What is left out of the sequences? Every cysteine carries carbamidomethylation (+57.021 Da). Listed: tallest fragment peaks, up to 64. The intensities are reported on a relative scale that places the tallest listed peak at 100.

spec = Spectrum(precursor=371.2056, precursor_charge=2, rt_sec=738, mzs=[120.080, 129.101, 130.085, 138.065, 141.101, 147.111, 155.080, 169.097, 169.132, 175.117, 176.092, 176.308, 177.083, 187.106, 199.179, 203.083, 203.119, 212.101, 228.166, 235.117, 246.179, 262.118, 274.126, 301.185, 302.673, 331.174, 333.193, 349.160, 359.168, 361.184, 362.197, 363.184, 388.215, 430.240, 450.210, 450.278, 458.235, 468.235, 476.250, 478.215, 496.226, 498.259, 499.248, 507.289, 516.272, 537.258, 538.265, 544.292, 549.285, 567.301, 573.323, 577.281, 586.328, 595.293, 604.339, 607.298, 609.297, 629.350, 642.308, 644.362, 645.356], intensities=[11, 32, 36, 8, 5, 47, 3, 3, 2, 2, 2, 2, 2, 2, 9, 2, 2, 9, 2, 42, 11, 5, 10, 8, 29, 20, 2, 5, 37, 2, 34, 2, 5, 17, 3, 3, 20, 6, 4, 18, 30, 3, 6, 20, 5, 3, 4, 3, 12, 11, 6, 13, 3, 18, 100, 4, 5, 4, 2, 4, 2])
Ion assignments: 120.080 (imm F); 129.101 (y1-18); 130.085 (y1-17); 147.111 (y1); 155.080 (int. PG); 212.101 (int. PGG); 228.166 (y2-18); 235.117 (b2); 246.179 (y2); 262.118 (int. GGF); 274.126 (b3-18); 302.673 (y6^2); 349.160 (b4); 359.168 (int. PGGF); 361.184 (int. GGFV); 362.197 (prec-18^2); 458.235 (int. PGGFV); 478.215 (b5-18); 496.226 (b5); 507.289 (y5); 567.301 (a6); 577.281 (b6-18); 595.293 (b6); 604.339 (y6)
Rank 1: HPGGFVK
Probability: 99%
Other candidates: nothing close
Mods: none | Molecular formula: C35H52N10O8 | Calculated mass: 740.3970 Da | Mass error: -0.4 ppm | Share of listed intensity explained: 75% | Stretches of unproven order: none

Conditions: Protease for the digest: trypsin. The instrument was Orbitrap Exploris 480, and the fragmentation method was HCD.